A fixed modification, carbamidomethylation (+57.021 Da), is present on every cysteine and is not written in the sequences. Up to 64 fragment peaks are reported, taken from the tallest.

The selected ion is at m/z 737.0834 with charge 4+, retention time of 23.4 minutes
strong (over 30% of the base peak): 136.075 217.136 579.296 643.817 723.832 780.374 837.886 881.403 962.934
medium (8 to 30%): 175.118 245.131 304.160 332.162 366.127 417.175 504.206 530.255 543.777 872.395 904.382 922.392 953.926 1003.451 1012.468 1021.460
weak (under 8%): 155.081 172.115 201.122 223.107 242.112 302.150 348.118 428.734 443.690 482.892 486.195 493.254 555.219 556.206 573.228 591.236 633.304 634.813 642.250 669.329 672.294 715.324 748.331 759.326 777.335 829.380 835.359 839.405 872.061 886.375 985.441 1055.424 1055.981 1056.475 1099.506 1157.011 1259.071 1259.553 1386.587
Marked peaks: y1 +R 175.118 | y2 +E 304.160 | y4 +PE 530.255 | y7(2+) +AVR 428.734 | y8(2+) +E 493.254 | y9(2+) +T 543.777 | y10(2+) +A 579.296 | y11(2+) +E 643.817 | y12(2+) +C 723.832 | y12(3+) 482.892 | y13(2+) +L 780.374 | y14(2+) +D 837.886 | y15(2+) +S 881.403 | y16(2+) +Y 962.934 | y17(2+) +V 1012.468 | y18(2+) +S 1055.981 | y19(2+) +S 1099.506 | y20(2+) +D 1157.011 | y23(3+) +PGF 872.061 | b2 +ML 245.131 | b3 +S 332.162 | b6 +PGF 633.304 | b7 +D 748.331 | b8 +S 835.359 | b9 +S 922.392 | b10 +V 1021.460 | b13 +YSD 1386.587 | y5-NH3 669.329 | y11-H2O(2+) 634.813 | y12-NH3(2+) 715.324 | y14-NH3(2+) 829.380 | y15-H2O(2+) 872.395 | y16-H2O(2+) 953.926 | b9-H2O 904.382 | b10-H2O 1003.451 | a2 217.136 | internal-PG 155.081 | internal-LS 201.122 | internal-SPG 242.112 | internal-PGF 302.150 | internal-YSD-H2O 348.118 | internal-YSD 366.127 | internal-PGFD 417.175 | internal-PGFDS 504.206 | internal-PGFDSS 591.236 | immonium Y 136.075 | y18(2+) isotope 1056.475
Best hit: MLSPGFDSSVYSDLCEATEAVRPEER [99%]
Chemical formula: C124H193N33O46S2
Matched intensity: 91%
Bonds covered: 19 of 25
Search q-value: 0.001
Organism: Mus musculus
Residues the ladder does not order: M1-L2, P4-F6, A20-R22, P23-E24

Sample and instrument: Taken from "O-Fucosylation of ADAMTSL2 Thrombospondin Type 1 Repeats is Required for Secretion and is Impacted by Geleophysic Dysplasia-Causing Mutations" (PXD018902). In terms of species, the sample is from Mus musculus. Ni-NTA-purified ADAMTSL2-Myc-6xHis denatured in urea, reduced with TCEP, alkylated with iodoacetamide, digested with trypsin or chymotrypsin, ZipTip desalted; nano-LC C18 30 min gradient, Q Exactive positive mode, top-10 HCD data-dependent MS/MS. Conditions of this sample: strain: HEK293T (expression host); material: purified recombinant ADAMTSL2-Myc-6xHis protein. Digested with trypsin. Acquired on Q Exactive with HCD.